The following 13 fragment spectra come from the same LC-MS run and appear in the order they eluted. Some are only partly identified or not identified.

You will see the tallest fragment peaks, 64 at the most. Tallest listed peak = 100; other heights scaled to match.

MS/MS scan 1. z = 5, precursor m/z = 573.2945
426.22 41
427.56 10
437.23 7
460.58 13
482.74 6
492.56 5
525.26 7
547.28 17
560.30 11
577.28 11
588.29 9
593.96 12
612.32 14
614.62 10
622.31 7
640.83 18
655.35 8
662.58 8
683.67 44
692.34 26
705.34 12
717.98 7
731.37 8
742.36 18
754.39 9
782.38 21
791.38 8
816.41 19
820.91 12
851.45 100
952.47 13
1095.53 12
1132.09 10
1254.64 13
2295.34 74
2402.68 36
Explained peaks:
426.22: y8++
460.58: b13+++
560.30: y5
577.28: int(PGHDAV)
612.32: y12++
692.34: y13++
731.37: b14-NH3++
754.39: y7
851.45: y8
952.47: y9
Sequence: SKSLVAYHEVGHAVC(cam)GTLTPGHDAVQK picked at isotope +1, fairly confident
Bond coverage: 7 of 26

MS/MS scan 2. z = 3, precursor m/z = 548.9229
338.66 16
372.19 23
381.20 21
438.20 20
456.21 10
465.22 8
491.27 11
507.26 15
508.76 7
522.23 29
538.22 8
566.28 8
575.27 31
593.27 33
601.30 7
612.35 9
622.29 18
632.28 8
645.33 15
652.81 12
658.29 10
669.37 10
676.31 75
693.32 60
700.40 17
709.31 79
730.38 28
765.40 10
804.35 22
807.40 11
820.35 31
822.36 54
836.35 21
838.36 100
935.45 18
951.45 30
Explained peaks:
338.66: b7-H2O++
456.21: int(PEGAT)
465.22: b4
507.26: y4
522.23: b5
575.27: b6-H2O
593.27: b6
622.29: y5
676.31: b7-H2O
709.31: y6
807.40: b8
820.35: y7-H2O
838.36: y7
951.45: y8
Sequence: HTPEGATLESDW(ox)SAK, leaning

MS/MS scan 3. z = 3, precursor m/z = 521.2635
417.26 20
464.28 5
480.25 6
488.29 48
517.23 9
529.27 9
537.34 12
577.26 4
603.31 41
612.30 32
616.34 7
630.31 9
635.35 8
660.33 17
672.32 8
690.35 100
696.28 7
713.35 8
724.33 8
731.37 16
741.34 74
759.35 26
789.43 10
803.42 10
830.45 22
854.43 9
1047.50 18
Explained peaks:
480.25: b8++
488.29: y4
517.23: int(SK(cam)DE)
603.31: y5
612.30: b5-H2O
630.31: b5
660.33: y11++
690.35: y6
741.34: b6-H2O
759.35: b6
803.42: y7
854.43: b7-H2O
1047.50: y9
Sequence: EISK(cam)DEISDALER, leaning

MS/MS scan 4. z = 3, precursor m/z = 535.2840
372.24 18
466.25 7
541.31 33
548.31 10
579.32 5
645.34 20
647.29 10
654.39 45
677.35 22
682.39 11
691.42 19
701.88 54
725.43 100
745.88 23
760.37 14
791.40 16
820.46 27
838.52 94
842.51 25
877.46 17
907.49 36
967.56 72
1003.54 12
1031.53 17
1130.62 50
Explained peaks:
466.25: int(ALSH(cam))
541.31: y4
654.39: y5
725.43: y6
745.88: y13++
838.52: y7
967.56: y8
1130.62: y9
Sequence: LSDSAYEIALSH(cam)IK, leaning; alternatively LSDSAYEIALSHIK(cam), doubtful

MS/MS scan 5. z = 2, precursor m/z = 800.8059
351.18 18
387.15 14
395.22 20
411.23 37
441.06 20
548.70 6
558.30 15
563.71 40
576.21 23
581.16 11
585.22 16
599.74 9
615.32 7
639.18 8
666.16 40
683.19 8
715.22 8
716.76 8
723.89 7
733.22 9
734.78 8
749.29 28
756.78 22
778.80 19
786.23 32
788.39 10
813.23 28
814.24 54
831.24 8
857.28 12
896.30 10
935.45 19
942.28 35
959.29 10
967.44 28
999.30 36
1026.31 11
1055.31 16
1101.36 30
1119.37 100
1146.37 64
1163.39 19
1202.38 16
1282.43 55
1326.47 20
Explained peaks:
387.15: b4
411.23: y3
558.30: y4
666.16: b6
756.78: y12-NH3++
788.39: y6
813.23: b7
935.45: y7
942.28: b8
Sequence: AAEDPEFETFYTK with an iron(III) ion in place of three protons (+52.911 Da); the site is not settled, fairly confident
From protein: Photosystem II D2 protein (psbD, P56761); Protein positions: 306-318

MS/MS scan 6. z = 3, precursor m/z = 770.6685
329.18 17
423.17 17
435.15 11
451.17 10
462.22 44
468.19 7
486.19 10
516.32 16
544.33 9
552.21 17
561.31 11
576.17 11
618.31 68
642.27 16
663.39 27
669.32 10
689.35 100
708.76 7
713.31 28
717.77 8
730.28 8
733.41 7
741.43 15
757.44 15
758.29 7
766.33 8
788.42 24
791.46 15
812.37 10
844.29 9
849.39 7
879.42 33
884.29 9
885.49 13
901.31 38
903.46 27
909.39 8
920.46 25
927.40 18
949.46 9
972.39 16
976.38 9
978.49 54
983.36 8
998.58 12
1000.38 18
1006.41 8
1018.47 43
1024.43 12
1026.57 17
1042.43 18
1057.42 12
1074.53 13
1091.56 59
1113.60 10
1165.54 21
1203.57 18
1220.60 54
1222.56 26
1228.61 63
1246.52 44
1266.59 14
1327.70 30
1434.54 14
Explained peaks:
329.18: y3-H2O
423.17: b3
462.22: y4
552.21: b4
618.31: y6
689.35: y7
788.42: y8
909.39: y9-H2O
927.40: y9
1024.43: y10-H2O
1042.43: y10
Sequence: FQM(ox)EPNTGVTFDDVAGVDEAK + an aluminium ion in place of three protons (+23.958 Da) (site open), tentative

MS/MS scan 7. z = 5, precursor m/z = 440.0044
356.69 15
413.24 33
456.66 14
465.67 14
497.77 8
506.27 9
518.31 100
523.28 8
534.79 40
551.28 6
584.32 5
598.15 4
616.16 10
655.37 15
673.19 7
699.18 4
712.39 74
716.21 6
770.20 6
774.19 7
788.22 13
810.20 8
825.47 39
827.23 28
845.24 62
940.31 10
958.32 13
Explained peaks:
356.69: y6++
413.24: y7++
497.77: y8-NH3++
506.27: y8++
518.31: y4
534.79: y9++
584.32: y10++
598.15: b6-H2O
616.16: b6
655.37: y5
673.19: b7
712.39: y6
770.20: b8-H2O
788.22: b8
825.47: y7
827.23: b9-H2O
845.24: b9
940.31: b10-H2O
958.32: b10
Sequence: AGSM(ox)DNGDGIAVGWLGHPVFR and an aluminium ion in place of three protons (+23.958 Da), position not fixed by the fragments, fairly confident
From protein: Photosystem II CP47 reaction center protein (psbB, P56777); Protein positions: 327-347

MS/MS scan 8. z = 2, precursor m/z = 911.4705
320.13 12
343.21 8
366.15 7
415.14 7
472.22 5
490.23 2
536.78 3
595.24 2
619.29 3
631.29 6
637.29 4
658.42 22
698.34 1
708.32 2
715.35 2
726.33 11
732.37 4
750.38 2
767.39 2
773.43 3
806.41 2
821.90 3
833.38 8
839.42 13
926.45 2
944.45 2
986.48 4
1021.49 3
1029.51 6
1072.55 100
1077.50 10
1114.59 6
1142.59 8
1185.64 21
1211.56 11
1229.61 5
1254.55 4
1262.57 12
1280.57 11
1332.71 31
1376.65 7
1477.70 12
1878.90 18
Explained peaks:
320.13: int(TW(diox))
472.22: b4-H2O
490.23: b4
536.78: y10++
619.29: b5-H2O
637.29: b5
658.42: y6
732.37: b6-H2O
750.38: b6
773.43: y7
1072.55: y10
1185.64: y11
1332.71: y12
Sequence: GLTW(diox)FIPSDDPTLISK, tentative

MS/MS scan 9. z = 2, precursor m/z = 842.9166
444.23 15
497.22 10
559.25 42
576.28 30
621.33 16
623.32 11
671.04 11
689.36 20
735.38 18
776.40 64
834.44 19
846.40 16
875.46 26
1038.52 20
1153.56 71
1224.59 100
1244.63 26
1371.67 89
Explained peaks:
559.25: y4-NH3
576.28: y4
689.36: y5
776.40: y6
875.46: y7
1038.52: y8
1153.56: y9
1224.59: y10
1371.67: y11
Sequence: AELFADYVSIW(diox)PNK, fairly confident
Bond coverage: 8 of 13

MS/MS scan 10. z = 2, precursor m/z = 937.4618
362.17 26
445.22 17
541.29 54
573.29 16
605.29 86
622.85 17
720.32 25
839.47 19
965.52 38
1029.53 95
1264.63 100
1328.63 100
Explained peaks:
362.17: int(VFD)
541.29: y4-CH4SO
605.29: y4
720.32: y5
965.52: y8-CH4SO
1029.53: y8
1264.63: y11-CH4SO
1328.63: y11
Sequence: LAVFDPSDPVLDPM(ox)WR, tentative; alternatively LAVFDPSDPVLDPMW(ox)R, doubtful; alternatively LAVFDPSDPVLDP(ox)MWR, doubtful
From protein: Photosystem II CP47 reaction center protein (psbB, P56777); Protein positions: 42-57

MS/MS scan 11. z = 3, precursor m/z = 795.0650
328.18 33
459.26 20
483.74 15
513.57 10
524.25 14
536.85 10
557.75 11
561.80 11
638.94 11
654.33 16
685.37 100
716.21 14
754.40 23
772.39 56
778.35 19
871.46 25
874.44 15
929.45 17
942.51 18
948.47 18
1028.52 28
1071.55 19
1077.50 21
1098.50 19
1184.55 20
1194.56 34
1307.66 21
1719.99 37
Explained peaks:
459.26: y4
654.33: y12++
685.37: y6
754.40: y7-H2O
772.39: y7
871.46: y8
942.51: y9
1028.52: y19++
1077.50: y10-H2O
1194.56: y11
1307.66: y12
Sequence: VDLYENGTIAIVEAVSPELGNR + an aluminium ion in place of three protons (+23.958 Da) (site open), tentative

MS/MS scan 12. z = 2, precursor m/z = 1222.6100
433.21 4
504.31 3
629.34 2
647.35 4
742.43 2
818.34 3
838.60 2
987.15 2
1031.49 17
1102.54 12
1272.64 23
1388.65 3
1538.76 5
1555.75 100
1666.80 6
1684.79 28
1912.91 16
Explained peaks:
629.34: b6-H2O
647.35: b6
818.34: y6-NH3
1031.49: y8
1102.54: y9
1272.64: y11
1555.75: y14
1666.80: y15-H2O
1684.79: y15
1912.91: y17
Sequence: TLFGIDIEPADGLAPVW(diox)NNDVR, doubtful

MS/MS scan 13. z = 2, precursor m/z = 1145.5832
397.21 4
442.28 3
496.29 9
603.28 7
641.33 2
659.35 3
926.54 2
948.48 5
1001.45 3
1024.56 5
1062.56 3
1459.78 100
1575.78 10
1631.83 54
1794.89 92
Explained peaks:
397.21: b4
496.29: b5
603.28: int(PAVYGD)
641.33: b6-H2O
659.35: b6
948.48: y7
1459.78: y12
1631.83: y14
1794.89: y15
Sequence: LDPAVYGDPTSLITW(ox)EIVER, doubtful

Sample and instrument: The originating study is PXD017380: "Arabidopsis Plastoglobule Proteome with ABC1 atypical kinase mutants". Sample species: Arabidopsis thaliana. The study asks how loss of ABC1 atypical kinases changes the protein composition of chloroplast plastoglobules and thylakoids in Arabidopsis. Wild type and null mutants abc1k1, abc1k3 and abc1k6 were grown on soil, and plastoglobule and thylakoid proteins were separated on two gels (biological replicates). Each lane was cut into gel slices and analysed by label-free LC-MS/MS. Sample conditions: strain: Col-0; time: 2.5 weeks growth; medium: soil, 16 hour photoperiod. Digestion of the proteins employed trypsin. The instrument was Q Exactive.